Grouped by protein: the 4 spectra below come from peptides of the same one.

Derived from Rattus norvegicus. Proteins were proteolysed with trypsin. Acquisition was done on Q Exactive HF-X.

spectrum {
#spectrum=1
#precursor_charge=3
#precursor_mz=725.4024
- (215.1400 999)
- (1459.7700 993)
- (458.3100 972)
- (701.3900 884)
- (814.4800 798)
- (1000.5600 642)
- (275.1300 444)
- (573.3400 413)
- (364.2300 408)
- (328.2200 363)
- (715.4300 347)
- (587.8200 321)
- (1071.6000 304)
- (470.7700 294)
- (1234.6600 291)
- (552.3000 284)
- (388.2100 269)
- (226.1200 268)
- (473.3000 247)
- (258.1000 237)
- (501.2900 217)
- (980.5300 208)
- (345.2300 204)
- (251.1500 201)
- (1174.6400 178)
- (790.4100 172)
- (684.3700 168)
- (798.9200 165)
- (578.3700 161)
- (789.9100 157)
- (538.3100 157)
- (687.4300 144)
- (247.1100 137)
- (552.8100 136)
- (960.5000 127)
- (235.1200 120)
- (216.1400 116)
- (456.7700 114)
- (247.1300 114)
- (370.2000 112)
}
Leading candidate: TLLIHHPQYAWLQDLGLR, 99%
Fragment assignments: {"b2": 215.1400, "y12": 1459.7700, "y4": 458.3100, "y6": 701.3900, "y7": 814.4800, "y8": 1000.5600, "y5": 573.3400, "b3": 328.2200, "b6": 715.4300, "b10^2": 587.8200, "y9": 1071.6000, "b8^2": 470.7700, "y10": 1234.6600, "b9^2": 552.3000, "int. IHH": 388.2100, "int. PQ": 226.1200, "y16^2": 980.5300, "y3": 345.2300, "int. IH": 251.1500, "b10": 1174.6400, "y13-17^2": 790.4100, "y6-17": 684.3700, "y13^2": 798.9200, "b5": 578.3700, "y13-18^2": 789.9100, "a6": 687.4300, "int. HP": 235.1200}

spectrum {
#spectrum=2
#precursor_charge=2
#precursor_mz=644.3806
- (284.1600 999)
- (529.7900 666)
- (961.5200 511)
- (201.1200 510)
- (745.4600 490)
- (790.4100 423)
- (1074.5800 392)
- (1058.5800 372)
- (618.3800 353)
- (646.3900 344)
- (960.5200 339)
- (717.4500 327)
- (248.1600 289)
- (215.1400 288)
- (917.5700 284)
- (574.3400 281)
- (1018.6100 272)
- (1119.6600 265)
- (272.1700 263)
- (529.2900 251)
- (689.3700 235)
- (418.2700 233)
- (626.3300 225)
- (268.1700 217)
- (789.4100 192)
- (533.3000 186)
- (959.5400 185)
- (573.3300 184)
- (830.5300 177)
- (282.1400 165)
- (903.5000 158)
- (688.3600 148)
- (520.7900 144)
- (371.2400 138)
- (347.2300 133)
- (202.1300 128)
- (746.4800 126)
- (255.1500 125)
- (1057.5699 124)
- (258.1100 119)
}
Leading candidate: APTTSLVSIAVTK, 99%
Fragment assignments: {"y6": 618.3800, "y7": 717.4500, "y2": 248.1600, "y9": 917.5700, "y10": 1018.6100, "y11": 1119.6600, "y4": 418.2700, "y8": 830.5300, "y3": 347.2300}

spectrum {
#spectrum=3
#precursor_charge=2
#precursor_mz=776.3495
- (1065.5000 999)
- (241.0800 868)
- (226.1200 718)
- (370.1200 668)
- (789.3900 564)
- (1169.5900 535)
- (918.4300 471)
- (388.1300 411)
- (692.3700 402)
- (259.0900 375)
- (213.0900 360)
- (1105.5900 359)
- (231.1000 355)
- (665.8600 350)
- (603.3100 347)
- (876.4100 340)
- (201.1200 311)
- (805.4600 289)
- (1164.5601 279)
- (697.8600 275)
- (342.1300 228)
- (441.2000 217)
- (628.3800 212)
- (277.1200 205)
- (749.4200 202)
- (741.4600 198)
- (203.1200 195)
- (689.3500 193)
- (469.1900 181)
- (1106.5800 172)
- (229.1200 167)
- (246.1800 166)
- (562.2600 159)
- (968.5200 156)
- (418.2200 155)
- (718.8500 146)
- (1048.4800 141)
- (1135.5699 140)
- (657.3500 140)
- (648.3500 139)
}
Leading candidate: EEEVFEWNNEVK, 99%
Fragment assignments: {"y8": 1065.5000, "b2-18": 241.0800, "b3-18": 370.1200, "y6": 789.3900, "y7": 918.4300, "b3": 388.1300, "b2": 259.0900, "a2": 231.1000, "y5": 603.3100, "y9": 1164.5601, "int. FE": 277.1200, "b4-18": 469.1900, "y2": 246.1800, "int. VFEW": 562.2600, "y8-17": 1048.4800}

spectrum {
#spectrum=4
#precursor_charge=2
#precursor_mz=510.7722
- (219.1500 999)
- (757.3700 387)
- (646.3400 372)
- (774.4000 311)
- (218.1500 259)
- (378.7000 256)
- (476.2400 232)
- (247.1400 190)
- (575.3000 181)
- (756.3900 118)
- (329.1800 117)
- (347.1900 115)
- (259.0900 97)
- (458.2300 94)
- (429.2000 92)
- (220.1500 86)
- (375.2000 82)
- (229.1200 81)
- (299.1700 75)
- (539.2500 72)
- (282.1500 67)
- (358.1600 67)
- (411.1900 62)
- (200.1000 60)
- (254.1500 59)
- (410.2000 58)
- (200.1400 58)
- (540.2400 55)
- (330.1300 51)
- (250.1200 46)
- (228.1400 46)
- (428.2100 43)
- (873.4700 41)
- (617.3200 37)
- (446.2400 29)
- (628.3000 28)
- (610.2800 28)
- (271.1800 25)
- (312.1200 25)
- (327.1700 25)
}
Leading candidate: FVQAVEEAK, 99%
Fragment assignments: {"a2": 219.1500, "y7-17": 757.3700, "y6": 646.3400, "y7": 774.4000, "y2": 218.1500, "y7-18^2": 378.7000, "y4": 476.2400, "b2": 247.1400, "y5": 575.3000, "y7-18": 756.3900, "y3-18": 329.1800, "y3": 347.1900, "int. EE": 259.0900, "y4-18": 458.2300, "int. AVEE": 429.2000, "b3": 375.2000, "int. VE": 229.1200, "int. VQA": 299.1700, "int. VEE": 358.1600, "y2-18": 200.1400, "int. EEA": 330.1300, "y8": 873.4700, "b4": 446.2400, "int. EEA-18": 312.1200}

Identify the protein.
Alpha-aminoadipic semialdehyde dehydrogenase (Aldh7a1, Q64057).

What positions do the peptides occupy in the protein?
TLLIHHPQYAWLQDLGLR (31-48), APTTSLVSIAVTK (220-232), FVQAVEEAK (381-389), EEEVFEWNNEVK (441-452).

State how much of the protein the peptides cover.
52 of 539 residues, which is 10%.